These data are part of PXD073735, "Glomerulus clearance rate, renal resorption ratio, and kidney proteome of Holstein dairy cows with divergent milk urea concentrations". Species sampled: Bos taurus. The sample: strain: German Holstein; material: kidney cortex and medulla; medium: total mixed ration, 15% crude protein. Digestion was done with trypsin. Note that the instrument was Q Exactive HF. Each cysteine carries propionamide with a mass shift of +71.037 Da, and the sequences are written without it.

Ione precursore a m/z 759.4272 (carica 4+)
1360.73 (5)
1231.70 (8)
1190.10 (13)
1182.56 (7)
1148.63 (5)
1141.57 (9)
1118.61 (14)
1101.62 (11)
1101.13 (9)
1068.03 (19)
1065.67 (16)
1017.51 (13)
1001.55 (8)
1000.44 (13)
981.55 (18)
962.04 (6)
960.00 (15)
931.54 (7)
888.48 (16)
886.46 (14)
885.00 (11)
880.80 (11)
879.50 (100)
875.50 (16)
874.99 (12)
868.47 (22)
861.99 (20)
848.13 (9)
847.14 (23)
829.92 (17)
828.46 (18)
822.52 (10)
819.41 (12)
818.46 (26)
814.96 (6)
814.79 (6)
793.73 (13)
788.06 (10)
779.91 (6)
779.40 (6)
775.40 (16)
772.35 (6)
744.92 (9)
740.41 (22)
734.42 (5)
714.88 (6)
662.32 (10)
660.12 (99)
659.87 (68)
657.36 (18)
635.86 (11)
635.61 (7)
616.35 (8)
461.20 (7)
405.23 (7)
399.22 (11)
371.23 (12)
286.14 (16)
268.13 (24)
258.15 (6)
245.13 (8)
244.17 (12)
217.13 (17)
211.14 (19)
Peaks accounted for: 740.41 (y6), 868.47 (y7 +Q), 981.55 (y8 +L), 1118.61 (y9 +H), 1231.70 (y10 +L), 616.35 (y10 2+), 1360.73 (y11 +E), 744.92 (y12 2+ +K), 818.46 (y13 2+ +F), 874.99 (y14 2+ +I), 931.54 (y15 2+ +I), 1101.13 (y18 2+ +PEI), 734.42 (y18 3+), 814.79 (y21 3+ +GPS), 847.14 (y22 3+ +P), 879.50 (y23 3+ +P), 286.14 (b3 +TSP), 399.22 (b4 +L), 268.13 (b3-H2O), 258.15 (a3), 371.23 (a4), 875.50 (y14 2+ isotope)
Putative IDs:
1. TSPLPPGPSPEIIIFKELHLQGFVVYR | 0.99
PTMs: none; Theoretical neutral mass: 3033.6692 Da; Precursor error: +3.5 ppm; Share of listed intensity explained: 38%; Bonds covered: 15 of 26; Source protein: Prostaglandin reductase 1 (PTGR1, F1N2W0); Residues: 248-274; Neutral mass: 3033.680 Da; Order taken from the database: T1-P3, G7-S9, P10-I12, G22-R27